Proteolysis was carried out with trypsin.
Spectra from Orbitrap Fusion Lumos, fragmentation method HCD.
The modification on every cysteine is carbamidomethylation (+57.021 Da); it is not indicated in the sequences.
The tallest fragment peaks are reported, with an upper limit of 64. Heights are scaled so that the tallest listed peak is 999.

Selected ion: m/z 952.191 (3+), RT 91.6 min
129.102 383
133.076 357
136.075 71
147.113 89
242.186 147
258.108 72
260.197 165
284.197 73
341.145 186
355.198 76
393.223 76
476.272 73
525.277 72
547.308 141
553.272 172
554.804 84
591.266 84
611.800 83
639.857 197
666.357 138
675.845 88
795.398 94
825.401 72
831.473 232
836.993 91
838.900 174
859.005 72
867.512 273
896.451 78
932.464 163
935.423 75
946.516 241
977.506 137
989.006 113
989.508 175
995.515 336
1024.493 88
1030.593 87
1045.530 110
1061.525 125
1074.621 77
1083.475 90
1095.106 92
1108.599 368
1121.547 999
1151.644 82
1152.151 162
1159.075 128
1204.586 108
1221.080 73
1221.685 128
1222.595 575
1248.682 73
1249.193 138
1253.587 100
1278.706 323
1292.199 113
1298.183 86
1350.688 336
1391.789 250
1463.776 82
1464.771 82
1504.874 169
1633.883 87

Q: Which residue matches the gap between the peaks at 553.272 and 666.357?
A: Subtraction gives 113.085, which matches the residue mass of leucine or isoleucine (L/I) (113.084).

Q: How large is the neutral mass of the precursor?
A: (m/z − 1.00728) × 3 = 2853.551 Da.

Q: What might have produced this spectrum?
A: SALSGHLETVILGLLKTPAQYDASELK (confidence 99%)

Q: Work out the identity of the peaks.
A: 129.102 -> y(1)-H2O, 136.075 -> imm Y, 147.113 -> y(1), 242.186 -> y(2)-H2O, 260.197 -> y(2), 284.197 -> ILG internal, 476.272 -> y(4), 525.277 -> a(6), 547.308 -> y(5), 553.272 -> b(6), 554.804 -> b(11)++, 611.800 -> y(11)++, 639.857 -> b(13)++, 666.357 -> b(7), 675.845 -> y(12)++, 795.398 -> b(8), 825.401 -> y(7), 859.005 -> b(17)-NH3++, 867.512 -> b(17)++, 896.451 -> b(9), 946.516 -> parent-NH3+++, 977.506 -> b(10)-H2O, 995.515 -> b(10), 1024.493 -> y(9), 1030.593 -> y(19)++, 1095.106 -> y(20)++, 1108.599 -> b(11), 1121.547 -> y(10), 1151.644 -> y(21)++, 1152.151 -> y(21)++ iso1, 1204.586 -> y(11)-H2O, 1221.685 -> b(12), 1222.595 -> y(11), 1248.682 -> y(23)++, 1249.193 -> y(23)++ iso1, 1278.706 -> b(13), 1292.199 -> y(24)++, 1298.183 -> b(25)++, 1350.688 -> y(12), 1391.789 -> b(14), 1463.776 -> y(13), 1464.771 -> y(13) iso1, 1504.874 -> b(15), 1633.883 -> y(15)

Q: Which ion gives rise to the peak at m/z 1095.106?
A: The ion observed at m/z 1095.106 is y(20)++. It represents the last 20 residues (ETVILGLLKTPAQYDASELK), charge 2+.

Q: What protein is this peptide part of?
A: Annexin A2 (ANXA2, P07355), residues 89 to 115; it is shared, with other genes numbering 1.

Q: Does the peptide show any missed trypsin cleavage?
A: Yes, 1; the enzyme did not cut after K16.

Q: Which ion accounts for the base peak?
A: m/z 1121.547 is labelled y(10), which refers to the last 10 residues (PAQYDASELK), charge 1+.